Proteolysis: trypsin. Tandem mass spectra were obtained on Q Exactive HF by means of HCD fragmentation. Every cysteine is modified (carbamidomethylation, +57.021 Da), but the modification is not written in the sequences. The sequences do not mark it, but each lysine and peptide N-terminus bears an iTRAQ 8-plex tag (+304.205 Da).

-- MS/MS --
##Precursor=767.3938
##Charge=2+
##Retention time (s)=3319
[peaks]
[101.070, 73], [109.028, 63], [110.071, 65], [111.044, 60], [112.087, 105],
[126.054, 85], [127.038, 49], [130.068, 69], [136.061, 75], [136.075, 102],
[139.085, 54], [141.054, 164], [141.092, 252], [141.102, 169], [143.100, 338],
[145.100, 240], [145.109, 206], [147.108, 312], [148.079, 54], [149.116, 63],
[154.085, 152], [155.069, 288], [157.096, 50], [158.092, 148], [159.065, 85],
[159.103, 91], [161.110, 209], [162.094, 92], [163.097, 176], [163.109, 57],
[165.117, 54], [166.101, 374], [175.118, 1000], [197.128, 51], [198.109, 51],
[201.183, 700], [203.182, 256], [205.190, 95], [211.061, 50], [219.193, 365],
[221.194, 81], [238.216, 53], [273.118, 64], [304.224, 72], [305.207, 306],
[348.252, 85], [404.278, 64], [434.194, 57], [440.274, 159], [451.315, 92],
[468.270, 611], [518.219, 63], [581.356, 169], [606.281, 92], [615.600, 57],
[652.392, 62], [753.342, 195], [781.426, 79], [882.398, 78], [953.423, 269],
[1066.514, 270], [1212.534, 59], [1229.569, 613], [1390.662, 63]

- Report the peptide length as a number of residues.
  Its length is 11 residues.

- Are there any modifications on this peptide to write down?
  Nope.

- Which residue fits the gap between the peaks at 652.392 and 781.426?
  The two peaks differ by 129.034; this matches glutamate (E), residue mass 129.043.

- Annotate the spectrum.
  175.118  y1
434.194  y4
606.281  y6
753.342  y7
882.398  y8
953.423  y9
1066.514  y10
468.270  b1
581.356  b2
652.392  b3
781.426  b4
158.092  y1-NH3
273.118  y2-NH3
518.219  y5-NH3
440.274  a1
112.087  imm R-NH3
136.075  imm Y

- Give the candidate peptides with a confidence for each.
  YLAEFATGSDR (firm, 99%)

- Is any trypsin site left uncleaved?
  Zero.

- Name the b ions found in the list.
  b1, b2, b3 and b4.